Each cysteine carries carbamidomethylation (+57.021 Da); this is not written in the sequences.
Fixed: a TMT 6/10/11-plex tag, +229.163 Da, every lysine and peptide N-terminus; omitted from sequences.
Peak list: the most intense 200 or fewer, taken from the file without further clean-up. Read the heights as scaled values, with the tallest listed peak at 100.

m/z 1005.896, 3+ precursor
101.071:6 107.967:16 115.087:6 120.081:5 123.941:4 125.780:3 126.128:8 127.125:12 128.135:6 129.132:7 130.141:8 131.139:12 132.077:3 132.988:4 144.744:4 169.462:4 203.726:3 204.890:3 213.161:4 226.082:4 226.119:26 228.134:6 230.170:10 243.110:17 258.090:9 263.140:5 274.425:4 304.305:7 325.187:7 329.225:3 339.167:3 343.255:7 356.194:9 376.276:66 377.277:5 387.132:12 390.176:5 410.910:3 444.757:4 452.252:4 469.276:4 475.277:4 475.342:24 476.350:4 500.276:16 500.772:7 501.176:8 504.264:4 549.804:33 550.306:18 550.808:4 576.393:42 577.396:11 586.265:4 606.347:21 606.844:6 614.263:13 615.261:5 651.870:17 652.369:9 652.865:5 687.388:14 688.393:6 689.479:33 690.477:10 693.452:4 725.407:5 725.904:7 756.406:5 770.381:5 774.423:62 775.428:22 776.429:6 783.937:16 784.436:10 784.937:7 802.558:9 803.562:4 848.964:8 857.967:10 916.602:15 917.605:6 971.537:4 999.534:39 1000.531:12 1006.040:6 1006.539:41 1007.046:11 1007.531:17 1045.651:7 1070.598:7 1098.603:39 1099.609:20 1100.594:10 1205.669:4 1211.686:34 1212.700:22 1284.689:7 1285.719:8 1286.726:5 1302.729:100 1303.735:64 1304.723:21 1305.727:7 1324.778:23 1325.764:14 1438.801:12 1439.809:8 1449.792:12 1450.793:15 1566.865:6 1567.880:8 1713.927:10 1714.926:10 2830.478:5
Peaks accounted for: 376.276 is y1, 475.342 is y2, 576.393 is y3, 689.479 is y4, 802.558 is y5, 916.602 is y6, 1045.651 is y7, 1205.669 is y8, 1302.729 is y9, 651.870 is y9++, 1449.792 is y10, 725.407 is y10++, 343.255 is b1, 687.388 is b4, 774.423 is b5, 999.534 is b7, 1098.603 is b8, 1211.686 is b9, 1324.778 is b10, 1438.801 is b11, 1566.865 is b12, 1713.927 is b13, 1285.719 is y9-NH3, 1284.689 is y20-H2O++, 756.406 is b5-H2O, 971.537 is a7, 213.161 is internal VL, 226.119 is internal PQ, 228.134 is internal QV, 243.110 is internal NQ, 258.090 is internal PC, 325.187 is internal PQV, 356.194 is internal LNQ, 387.132 is internal PCE, 390.176 is internal NQF, 469.276 is internal LLNQ, 501.176 is internal PCEN, 614.263 is internal PCENL, 101.071 is Q immonium, 120.081 is F immonium, 230.170 is intact tag, 126.128 is reporter, 127.125 is reporter, 128.135 is reporter, 129.132 is reporter, 130.141 is reporter, 131.139 is reporter, 377.277 is y1 M+1, 577.396 is y3 M+1, 615.261 is internal PCENL M+1, 652.369 is y9++ M+1, 652.865 is y9++ M+2, 688.393 is b4 M+1, 690.477 is y4 M+1, 725.904 is y10++ M+1, 775.428 is b5 M+1, 776.429 is b5 M+2, 803.562 is y5 M+1, 917.605 is y6 M+1, 1000.531 is b7 M+1, 1099.609 is b8 M+1, 1286.726 is y9-NH3 M+1, 1303.735 is y9 M+1, 1439.809 is b11 M+1, 1450.793 is y10 M+1, 1567.880 is b12 M+1, 1714.926 is b13 M+1
Match: LSQESPQVLLNQFPCENLLTVK, probability 99%
Modifications: only the fixed ones | Monoisotopic mass: 3014.6516 Da | Share of listed intensity explained: 71% | Bond coverage: 18 of 21 | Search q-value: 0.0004 | Species: Rattus norvegicus | Order taken from the database: S2-E4, P6-Q7

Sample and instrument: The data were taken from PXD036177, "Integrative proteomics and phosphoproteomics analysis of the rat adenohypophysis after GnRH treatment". The sample material stems from Rattus norvegicus. Proteolysis: trypsin. The fragmentation method was HCD, and the measurements were made on Q Exactive HF.